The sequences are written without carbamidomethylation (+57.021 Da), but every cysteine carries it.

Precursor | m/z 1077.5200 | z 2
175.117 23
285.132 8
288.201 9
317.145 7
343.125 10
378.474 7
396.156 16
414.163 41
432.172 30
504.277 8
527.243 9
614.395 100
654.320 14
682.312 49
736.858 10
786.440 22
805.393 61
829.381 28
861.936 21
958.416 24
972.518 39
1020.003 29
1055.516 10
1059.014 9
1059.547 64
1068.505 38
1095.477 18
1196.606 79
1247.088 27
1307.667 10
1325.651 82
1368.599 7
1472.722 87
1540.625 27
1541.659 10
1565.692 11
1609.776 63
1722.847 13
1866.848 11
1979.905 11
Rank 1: unknown

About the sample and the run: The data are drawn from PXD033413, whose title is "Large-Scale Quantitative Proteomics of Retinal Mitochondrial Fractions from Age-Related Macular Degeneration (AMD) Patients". Source species: Homo sapiens. Label-free quantitative proteomics of organelle (mitochondria)-enriched fractions of retinal pigment epithelium from human donor eyes, comparing donors without AMD (Minnesota Grading System stage 1) with donors with early AMD (stage 2). The aim is to find dysregulation of the RPE mitochondrial proteome during the transition from healthy aging to early AMD. Conditions of this sample: material: retinal pigment epithelium, organelle-enriched fraction; clinical group: early AMD (Minnesota Grading System stage 2). Peptides were produced with trypsin as the protease. Mass spectrometer: Orbitrap Fusion Lumos.